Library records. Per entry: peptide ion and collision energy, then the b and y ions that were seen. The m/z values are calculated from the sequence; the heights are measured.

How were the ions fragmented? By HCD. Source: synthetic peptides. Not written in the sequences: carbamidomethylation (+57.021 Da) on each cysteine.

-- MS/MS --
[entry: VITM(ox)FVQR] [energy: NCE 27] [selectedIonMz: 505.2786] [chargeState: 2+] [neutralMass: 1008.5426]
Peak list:
175.1190/0.066 = y1
213.1598/0.275 = b2
303.1775/0.067 = y2
314.2074/0.047 = b3
348.6785/0.032 = y5²⁺
399.2024/0.380 = y6²⁺
402.2459/0.085 = y3
455.7444/0.074 = y7²⁺
461.2428/0.016 = b4
549.3143/0.261 = y4
608.3112/0.015 = b5
696.3497/0.165 = y5
707.3796/0.006 = b6
797.3975/1.000 = y6
835.4382/0.005 = b7
910.4815/0.066 = y7

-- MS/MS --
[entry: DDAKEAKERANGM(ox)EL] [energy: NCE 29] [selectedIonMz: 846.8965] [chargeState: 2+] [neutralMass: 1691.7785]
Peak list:
231.0612/0.095 = b2
430.1932/0.099 = b4
559.2358/0.259 = b5
614.7994/0.165 = b11²⁺
630.2729/0.174 = b6
696.3510/0.124 = y12²⁺
716.8279/0.170 = b13²⁺
731.8696/1.000 = y13²⁺
758.3679/0.147 = b7
781.3492/0.461 = b14²⁺
789.3831/0.322 = y14²⁺
806.3825/0.481 = y7
887.4105/0.060 = b8
935.4251/0.215 = y8
1063.5200/0.149 = y9
1134.5571/0.245 = y10
1263.5997/0.250 = y11

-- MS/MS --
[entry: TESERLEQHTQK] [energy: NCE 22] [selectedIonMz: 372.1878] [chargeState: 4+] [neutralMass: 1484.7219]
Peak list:
147.1128/0.022 = y1
231.0975/0.094 = b2
257.1426/0.016 = y4²⁺
275.1714/0.003 = y2
321.1719/0.022 = y5²⁺
347.1930/0.009 = y8³⁺
358.6823/0.009 = b6²⁺
370.8440/0.008 = b9³⁺
376.2191/0.043 = y3
390.2072/0.020 = y9³⁺
419.2178/1.000 = y10³⁺
423.2036/0.017 = b7²⁺
447.2127/0.011 = b11³⁺
462.2320/0.269 = y11³⁺
513.2780/0.020 = y4
520.2858/0.007 = y8²⁺
555.7623/0.020 = b9²⁺
584.8071/0.015 = y9²⁺
606.2862/0.003 = b10²⁺
628.3231/0.020 = y10²⁺

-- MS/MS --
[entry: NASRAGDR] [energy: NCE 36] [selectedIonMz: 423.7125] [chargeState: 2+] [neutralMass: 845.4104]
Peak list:
175.1190/1.000 = y1
186.0873/0.256 = b2
273.1194/0.091 = b3
279.1432/0.033 = b6²⁺
287.6564/0.025 = y5²⁺
347.1674/0.245 = y3
366.6910/0.098 = y7²⁺
418.2045/0.528 = y4
429.2205/0.112 = b4
557.2791/0.232 = b6
574.3056/0.040 = y5
672.3060/0.497 = b7

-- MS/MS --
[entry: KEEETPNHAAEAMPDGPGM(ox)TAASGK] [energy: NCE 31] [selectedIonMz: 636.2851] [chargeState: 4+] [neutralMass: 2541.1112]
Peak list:
147.1128/0.046 = y1
204.1343/0.100 = y2
258.1448/0.021 = b2
291.1663/0.152 = y3
341.1654/0.011 = y7²⁺
362.2034/0.099 = y4
418.2025/0.359 = y9²⁺
433.2405/0.111 = y5
446.7133/0.201 = y10²⁺
480.2137/0.012 = b13³⁺
483.2198/0.080 = b8²⁺
518.7383/0.133 = b9²⁺
534.2882/0.208 = y6
552.7531/0.254 = y12²⁺
554.2569/0.165 = b10²⁺
610.2700/0.036 = y19³⁺
618.7782/0.336 = b11²⁺
654.2968/1.000 = b12²⁺
681.3236/0.112 = y7
719.8170/0.419 = b13²⁺
738.3451/0.193 = y8
753.8318/0.015 = y16²⁺
789.3503/0.027 = y17²⁺
825.8569/0.045 = b15²⁺
835.3978/0.115 = y9
854.3676/0.088 = b16²⁺
892.4193/0.098 = y10
931.4047/0.028 = b18²⁺
965.4323/0.031 = b8
1007.4462/0.065 = y11
1036.4694/0.023 = b9
1104.4990/0.060 = y12
1107.5065/0.012 = b10
1236.5491/0.012 = b11
1307.5862/0.025 = b12
1438.6267/0.052 = b13

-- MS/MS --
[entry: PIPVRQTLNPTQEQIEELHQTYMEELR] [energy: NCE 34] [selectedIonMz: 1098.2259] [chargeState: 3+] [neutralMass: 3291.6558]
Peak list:
175.1190/0.432 = y1
211.1441/0.513 = b2
288.2030/0.739 = y2
308.1969/0.065 = b3
417.2456/0.276 = y3
510.3035/0.067 = b9²⁺
546.2882/0.190 = y4
563.3664/0.097 = b5
603.7822/0.373 = y9²⁺
660.3243/0.115 = y10²⁺
677.3287/0.205 = y5
724.8456/0.061 = y11²⁺
737.9042/0.087 = b13²⁺
789.3669/0.084 = y12²⁺
801.9335/0.132 = b14²⁺
840.3920/0.335 = y6
905.5567/0.229 = b8
922.9969/0.055 = b16²⁺
941.4397/0.893 = y7
1019.5997/0.950 = b9
1069.4983/1.000 = y8
1176.6189/0.071 = b20²⁺
1206.5571/0.996 = y9
1217.7001/0.146 = b11
1319.6412/0.341 = y10
1345.7587/0.083 = b12
1448.6838/0.213 = y11
1474.8013/0.177 = b13
1577.7264/0.381 = y12
1715.9438/0.061 = b15

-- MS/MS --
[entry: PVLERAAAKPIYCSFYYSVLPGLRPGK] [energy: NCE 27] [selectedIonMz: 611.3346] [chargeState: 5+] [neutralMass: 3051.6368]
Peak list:
147.1128/0.008 = y1
197.1284/0.031 = b2
204.1343/0.002 = y2
285.6897/0.002 = y5²⁺
298.1818/0.002 = b5²⁺
301.1870/0.024 = y3
310.2125/0.005 = b3
314.2005/0.002 = y6²⁺
333.7003/0.002 = b6²⁺
362.7269/0.800 = y7²⁺
369.2189/0.003 = b7²⁺
382.9046/0.005 = b11³⁺
396.2363/0.005 = y11³⁺
404.7374/0.004 = b8²⁺
419.2689/0.116 = y8²⁺
437.2591/0.007 = b12³⁺
439.2551/0.004 = b4
450.5907/0.003 = y12³⁺
457.2881/0.011 = y4
468.7849/0.018 = b9²⁺
490.6026/0.012 = b13³⁺
512.3191/0.031 = y10²⁺
519.6133/0.027 = b14³⁺
568.6361/0.100 = b15³⁺
570.3722/0.018 = y5
573.8533/0.014 = b11²⁺
593.8508/0.042 = y11²⁺
595.3562/0.012 = b5
622.9905/0.143 = b16³⁺
627.3937/0.091 = y6
655.3850/0.007 = b12²⁺
675.3824/0.025 = y12²⁺
677.3450/0.039 = b17³⁺
706.3557/0.078 = b18³⁺
706.3678/0.078 = y18³⁺
724.4464/1.000 = y7
735.4003/0.010 = b13²⁺
737.4304/0.016 = b7
748.9166/0.006 = y13²⁺
778.9163/0.031 = b14²⁺
792.4327/0.006 = y14²⁺
808.4676/0.031 = b8
837.5305/0.062 = y8
852.4505/0.162 = b15²⁺
872.4480/0.005 = y15²⁺
933.9822/0.158 = b16²⁺
936.5989/0.018 = y9
953.9797/0.005 = y16²⁺
1010.5217/0.006 = y17²⁺
1015.5139/0.047 = b17²⁺
1023.6309/0.010 = y10
1059.0299/0.078 = b18²⁺
1059.0481/0.078 = y18²⁺
1108.5641/0.020 = b19²⁺
1146.6993/0.003 = b11

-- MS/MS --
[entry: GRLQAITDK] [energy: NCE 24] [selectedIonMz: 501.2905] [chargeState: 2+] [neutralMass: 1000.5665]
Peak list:
147.1128/0.596 = y1
214.1299/0.054 = b2
262.1397/0.401 = y2
263.6584/0.012 = b5²⁺
320.2005/0.025 = b6²⁺
363.1874/0.523 = y3
370.7243/0.060 = b7²⁺
455.2725/0.103 = b4
476.2715/0.080 = y4
526.3096/0.211 = b5
547.3086/0.084 = y5
639.3937/0.726 = b6
675.3672/0.041 = y6
740.4413/0.474 = b7
788.4512/0.122 = y7
855.4683/1.000 = b8

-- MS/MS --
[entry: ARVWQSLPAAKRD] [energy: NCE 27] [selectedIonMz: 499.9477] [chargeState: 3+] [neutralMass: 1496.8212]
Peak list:
134.0448/0.013 = y1
257.1502/0.009 = b4²⁺
290.1459/0.008 = y2
321.1795/0.066 = b5²⁺
327.2139/0.006 = b3
329.1876/0.650 = y6²⁺
364.6956/0.159 = b6²⁺
418.2408/0.011 = y3
421.2376/0.030 = b7²⁺
469.7640/0.010 = b8²⁺
489.2780/0.065 = y4
513.2932/0.025 = b4
560.3151/0.095 = y5
635.8488/0.006 = y11²⁺
641.3518/0.058 = b5
657.3679/1.000 = y6
728.3839/0.366 = b6
841.4679/0.229 = b7
857.4839/0.021 = y8

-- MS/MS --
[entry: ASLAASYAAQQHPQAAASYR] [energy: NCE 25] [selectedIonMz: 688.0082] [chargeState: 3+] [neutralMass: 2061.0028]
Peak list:
159.0764/0.058 = b2
175.1190/0.024 = y1
272.1605/0.290 = b3
338.1823/0.009 = y2
343.1976/0.392 = b4
414.2347/0.135 = b5
425.2143/0.023 = y3
432.2221/0.032 = y8²⁺
496.2514/0.022 = y4
500.7516/0.060 = y9²⁺
501.2667/0.065 = b6
564.7809/0.047 = y10²⁺
567.2885/0.030 = y5
628.8102/0.093 = y11²⁺
638.3256/0.021 = y6
648.8202/0.005 = b13²⁺
664.3287/0.480 = y12²⁺
664.3301/0.480 = b7
699.8473/0.679 = y13²⁺
735.3672/0.021 = b8
766.3842/0.011 = y7
781.3790/0.520 = y14²⁺
824.8950/1.000 = y15²⁺
860.4135/0.849 = y16²⁺
863.4370/0.208 = y8
895.9321/0.457 = y17²⁺
952.4741/0.049 = y18²⁺
1000.4959/0.052 = y9
1128.5544/0.018 = y10
1256.6130/0.008 = y11
1327.6501/0.006 = y12

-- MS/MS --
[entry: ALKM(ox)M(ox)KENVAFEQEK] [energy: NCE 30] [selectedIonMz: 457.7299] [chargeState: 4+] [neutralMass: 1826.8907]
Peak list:
147.1128/0.274 = y1
185.1284/0.147 = b2
276.1554/0.090 = y2
313.2234/0.017 = b3
340.6661/0.110 = y5²⁺
368.1982/0.045 = b6²⁺
404.2140/0.167 = y3
432.7195/0.028 = b7²⁺
482.7404/0.025 = y8²⁺
489.7410/0.560 = b8²⁺
533.2566/0.341 = y4
539.2752/0.448 = b9²⁺
548.5971/0.011 = y13³⁺
574.7938/0.116 = b10²⁺
586.2918/0.015 = y14³⁺
607.2942/0.035 = b5
648.3279/0.013 = b11²⁺
680.3250/1.000 = y5
735.3892/0.014 = b6
751.3621/0.140 = y6
864.4318/0.010 = b7
964.4734/0.012 = y8
978.4747/0.011 = b8